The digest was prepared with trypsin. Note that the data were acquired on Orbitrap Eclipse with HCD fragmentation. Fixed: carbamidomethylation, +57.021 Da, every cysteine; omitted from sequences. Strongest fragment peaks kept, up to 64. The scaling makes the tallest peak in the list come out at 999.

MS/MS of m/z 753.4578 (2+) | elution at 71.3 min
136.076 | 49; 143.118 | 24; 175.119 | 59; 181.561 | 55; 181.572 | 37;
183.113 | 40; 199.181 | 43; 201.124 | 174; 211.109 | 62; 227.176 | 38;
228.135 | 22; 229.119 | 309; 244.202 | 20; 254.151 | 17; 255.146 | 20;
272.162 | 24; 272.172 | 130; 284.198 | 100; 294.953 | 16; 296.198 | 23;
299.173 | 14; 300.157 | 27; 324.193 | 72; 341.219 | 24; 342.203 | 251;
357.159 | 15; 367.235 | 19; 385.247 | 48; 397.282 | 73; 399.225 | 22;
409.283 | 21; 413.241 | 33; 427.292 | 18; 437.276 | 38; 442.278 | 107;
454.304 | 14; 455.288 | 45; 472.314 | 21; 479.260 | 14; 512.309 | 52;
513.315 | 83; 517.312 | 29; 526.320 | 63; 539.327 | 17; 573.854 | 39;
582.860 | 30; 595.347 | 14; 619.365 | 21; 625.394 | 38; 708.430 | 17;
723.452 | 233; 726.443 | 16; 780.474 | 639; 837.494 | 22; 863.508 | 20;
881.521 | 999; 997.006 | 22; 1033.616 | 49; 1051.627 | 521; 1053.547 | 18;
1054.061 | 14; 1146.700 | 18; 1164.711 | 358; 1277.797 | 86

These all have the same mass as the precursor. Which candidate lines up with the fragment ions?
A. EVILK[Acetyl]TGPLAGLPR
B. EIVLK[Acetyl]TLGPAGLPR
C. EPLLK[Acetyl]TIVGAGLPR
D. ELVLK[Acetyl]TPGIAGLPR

Selected: A, EVILK[Acetyl]TGPLAGLPR. Tally of matched b and y ions: 17 for A, 14 for B, 5 for C and 14 for D.

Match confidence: 99%
Ion assignments:
881.52	y9+
780.47	y8+
1051.63	y10+
1164.71	y11+
229.12	b2+
342.20	b3+
723.45	y7+
201.12	a2+
272.17	y2+
442.28	y4+
284.20	int(LK[Acetyl])
1277.80	y12+
513.32	y5+
397.28	int(ILK[Acetyl])
324.19	b3-H2O+
526.32	y10++
211.11	b2-H2O+
175.12	y1+
1033.62	y10-H2O+
385.25	int(LK[Acetyl]T)
455.29	b4+
199.18	int(IL-CO)
573.85	y11-H2O++
227.18	int(IL)
625.39	b5+
437.28	b4-H2O+
582.86	y11++
517.31	y10-H2O++
143.12	imm K(ac)
272.16	int(K[Acetyl]T)
863.51	y9-H2O+
255.15	y2-NH3+
367.24	int(LK[Acetyl]T-H2O)
427.29	a4+
1146.70	y11-H2O+
708.43	b6-H2O+
254.15	int(K[Acetyl]T-H2O)
726.44	b6+